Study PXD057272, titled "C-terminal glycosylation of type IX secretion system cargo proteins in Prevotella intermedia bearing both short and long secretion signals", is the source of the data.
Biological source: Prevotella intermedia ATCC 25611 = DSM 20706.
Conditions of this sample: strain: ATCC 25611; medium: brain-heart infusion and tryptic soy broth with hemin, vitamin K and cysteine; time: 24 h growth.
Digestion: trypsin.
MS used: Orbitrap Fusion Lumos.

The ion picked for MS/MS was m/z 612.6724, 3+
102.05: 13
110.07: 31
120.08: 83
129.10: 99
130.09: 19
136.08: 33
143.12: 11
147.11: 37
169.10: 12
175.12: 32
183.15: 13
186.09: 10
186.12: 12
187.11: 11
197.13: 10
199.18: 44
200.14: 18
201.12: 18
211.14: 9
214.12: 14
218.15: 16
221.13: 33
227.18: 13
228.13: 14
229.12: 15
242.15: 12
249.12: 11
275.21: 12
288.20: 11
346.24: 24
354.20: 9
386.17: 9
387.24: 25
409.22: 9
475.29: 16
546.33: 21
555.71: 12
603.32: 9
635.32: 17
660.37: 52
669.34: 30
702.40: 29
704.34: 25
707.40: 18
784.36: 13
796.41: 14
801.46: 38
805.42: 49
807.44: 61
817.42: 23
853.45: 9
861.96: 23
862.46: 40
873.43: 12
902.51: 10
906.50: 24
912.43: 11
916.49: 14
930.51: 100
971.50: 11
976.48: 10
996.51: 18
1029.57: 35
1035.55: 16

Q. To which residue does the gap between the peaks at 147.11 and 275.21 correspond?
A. The gap equals 128.10 and corresponds to lysine (K), which has a residue mass of 128.09.

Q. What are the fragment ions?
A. y(1) at 147.11, y(2) at 275.21, y(3) at 346.24, y(4) at 475.29, y(5) at 546.33, y(6) at 660.37, y(7) at 807.44, y(8) at 906.50, y(9) at 1035.55, y(14)++ at 805.42, y(15)++ at 861.96, b(2) at 227.18, b(6) at 702.40, b(7) at 801.46, b(8) at 930.51, b(9) at 1029.57, y(1)-H2O at 129.10, y(1)-NH3 at 130.09, y(14)-H2O++ at 796.41, y(15)-NH3++ at 853.45, a(2) at 199.18, a(8) at 902.51, int. NA at 186.09, int. AK at 200.14, int. VE-CO at 201.12, int. VE at 229.12, int. NAEA at 386.17, immonium E at 102.05, immonium F at 120.08, y(15)++ M+1 at 862.46

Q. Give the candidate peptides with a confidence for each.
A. IIGRDFVEVFNAEAKK (confident)
Apparently also in the isolation window: VNVQDPYSFR/2 at m/z 612.80, with y(1) at 175.12, b(2) at 214.12, y(3) at 409.22, y(5) at 669.34, y(6) at 784.36, y(7) at 912.43